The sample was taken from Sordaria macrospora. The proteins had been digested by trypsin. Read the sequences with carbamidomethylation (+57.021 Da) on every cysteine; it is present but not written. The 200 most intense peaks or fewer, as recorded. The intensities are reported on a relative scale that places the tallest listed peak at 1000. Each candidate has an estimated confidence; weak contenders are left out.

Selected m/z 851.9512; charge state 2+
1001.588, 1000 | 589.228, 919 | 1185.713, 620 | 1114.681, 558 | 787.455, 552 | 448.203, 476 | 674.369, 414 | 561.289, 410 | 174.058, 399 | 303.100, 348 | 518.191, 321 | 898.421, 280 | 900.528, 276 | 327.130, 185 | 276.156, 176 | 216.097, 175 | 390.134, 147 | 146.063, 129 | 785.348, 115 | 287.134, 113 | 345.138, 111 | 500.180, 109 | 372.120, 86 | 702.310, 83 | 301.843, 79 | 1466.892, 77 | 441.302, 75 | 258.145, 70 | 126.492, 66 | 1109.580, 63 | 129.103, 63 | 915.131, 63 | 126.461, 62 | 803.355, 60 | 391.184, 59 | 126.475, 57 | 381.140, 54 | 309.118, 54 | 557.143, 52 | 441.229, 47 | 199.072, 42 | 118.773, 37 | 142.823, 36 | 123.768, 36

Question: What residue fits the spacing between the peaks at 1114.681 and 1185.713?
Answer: That is a gap of 71.032, so it matches alanine (A) (residue mass 71.037).

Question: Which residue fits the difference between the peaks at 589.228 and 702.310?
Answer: Observed difference: 113.082. Matching residue: leucine or isoleucine (L/I). Residue mass: 113.084.

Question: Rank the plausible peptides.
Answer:
- (+42.01)-MESQAITILLLGDEK (prob. 0.99)

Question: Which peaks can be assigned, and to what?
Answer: y2 (276.156), y3 (391.184), y4 (448.203), y5 (561.289), y6 (674.369), y7 (787.455), y8 (900.528), y9 (1001.588), y10 (1114.681), y11 (1185.713), b1 (174.058), b2 (303.100), b3 (390.134), b4 (518.191), b5 (589.228), b6 (702.310), b7 (803.355), y1-H2O (129.103), y2-H2O (258.145), b3-H2O (372.120), b4-H2O (500.180), b7-H2O (785.348), b8-H2O (898.421), a1 (146.063), internal-SQ (216.097), internal-SQA (287.134), internal-ESQ-H2O (327.130), internal-ESQ (345.138)